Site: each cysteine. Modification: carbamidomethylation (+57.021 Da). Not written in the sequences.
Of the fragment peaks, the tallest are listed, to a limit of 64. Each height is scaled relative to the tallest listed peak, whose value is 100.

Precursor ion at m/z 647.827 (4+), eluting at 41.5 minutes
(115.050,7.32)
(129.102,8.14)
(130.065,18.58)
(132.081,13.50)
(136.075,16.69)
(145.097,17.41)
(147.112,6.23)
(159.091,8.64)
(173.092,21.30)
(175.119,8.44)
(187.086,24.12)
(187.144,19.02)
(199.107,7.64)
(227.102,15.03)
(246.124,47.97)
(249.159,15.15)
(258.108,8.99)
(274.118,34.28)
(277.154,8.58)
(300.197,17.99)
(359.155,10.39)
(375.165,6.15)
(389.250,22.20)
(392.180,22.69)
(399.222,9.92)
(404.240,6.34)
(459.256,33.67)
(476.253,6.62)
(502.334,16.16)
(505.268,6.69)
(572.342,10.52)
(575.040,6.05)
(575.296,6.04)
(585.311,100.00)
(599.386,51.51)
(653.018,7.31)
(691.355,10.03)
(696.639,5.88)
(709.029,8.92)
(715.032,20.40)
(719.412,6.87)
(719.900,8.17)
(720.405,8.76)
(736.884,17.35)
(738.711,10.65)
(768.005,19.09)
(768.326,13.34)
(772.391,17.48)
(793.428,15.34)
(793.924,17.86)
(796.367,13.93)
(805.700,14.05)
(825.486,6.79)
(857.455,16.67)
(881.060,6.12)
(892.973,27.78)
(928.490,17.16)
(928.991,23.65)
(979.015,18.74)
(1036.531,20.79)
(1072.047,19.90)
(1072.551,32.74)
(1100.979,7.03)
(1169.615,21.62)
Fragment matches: 736.88 -> y13++; 793.43 -> y14++; 857.46 -> y15++; 892.97 -> y16++; 928.49 -> y17++; 979.02 -> y18++; 653.02 -> y18+++; 1036.53 -> y19++; 691.36 -> y19+++; 1072.05 -> y20++; 715.03 -> y20+++; 738.71 -> y21+++; 772.39 -> y22+++; 274.12 -> b2; 375.17 -> b3; 258.11 -> y2-H2O; 246.12 -> a2; 159.09 -> immonium W; 793.92 -> y14++ 13C; 928.99 -> y17++ 13C; 1072.55 -> y20++ 13C
Sequences that fit:
1. SWTAADTAAQITQ(deam)RKLEAARAAEQ (confidence 75%)
2. SWTAADTAAQITQRKLEAARAAEQ(deam) (confidence 10%)
Localization is not certain.
Organism: Homo sapiens | Neutral mass: 2587.279 Da

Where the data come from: Sample: Homo sapiens. MS/MS fragmentation: HCD.